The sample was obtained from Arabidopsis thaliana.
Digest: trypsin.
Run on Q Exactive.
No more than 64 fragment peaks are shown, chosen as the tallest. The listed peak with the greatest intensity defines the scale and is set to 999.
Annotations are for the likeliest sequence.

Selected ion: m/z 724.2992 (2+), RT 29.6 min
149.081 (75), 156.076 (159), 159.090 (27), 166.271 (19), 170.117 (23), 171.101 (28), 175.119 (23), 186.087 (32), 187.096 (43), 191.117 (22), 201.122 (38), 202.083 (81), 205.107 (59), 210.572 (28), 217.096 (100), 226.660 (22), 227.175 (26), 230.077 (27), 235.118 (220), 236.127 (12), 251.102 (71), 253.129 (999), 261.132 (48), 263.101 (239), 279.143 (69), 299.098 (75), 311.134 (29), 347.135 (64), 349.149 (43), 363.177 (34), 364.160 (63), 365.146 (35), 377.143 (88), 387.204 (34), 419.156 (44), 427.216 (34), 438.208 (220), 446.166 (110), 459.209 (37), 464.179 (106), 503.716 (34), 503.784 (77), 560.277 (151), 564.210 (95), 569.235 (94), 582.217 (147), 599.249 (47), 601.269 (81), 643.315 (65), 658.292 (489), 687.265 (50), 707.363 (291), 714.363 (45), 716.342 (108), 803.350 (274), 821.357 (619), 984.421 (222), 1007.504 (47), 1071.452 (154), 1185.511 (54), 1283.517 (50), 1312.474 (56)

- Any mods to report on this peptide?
  No modification to report.

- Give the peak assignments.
  y1 +H: 156.076
y2 +P: 253.129
y4 +GQ: 438.208
y5 +Y: 601.269
y6 +G: 658.292
y7 +Y: 821.357
y8 +Y: 984.421
y9 +S: 1071.452
b2 +FD: 263.101
b3 +N: 377.143
b4 +S: 464.179
y2-H2O: 235.118
y3-H2O: 363.177
y3-NH3: 364.160
b4-H2O: 446.166
a3: 349.149
internal GQ: 186.087
internal NS: 202.083
internal DN: 230.077
internal SY: 251.102
internal NSY-H2O: 347.135
internal NSY: 365.146

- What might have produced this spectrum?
  FDNSYYGYGQPH
Probability: 99%

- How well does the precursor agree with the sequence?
  The error is -0.1 ppm, given a calculated m/z of 724.2993.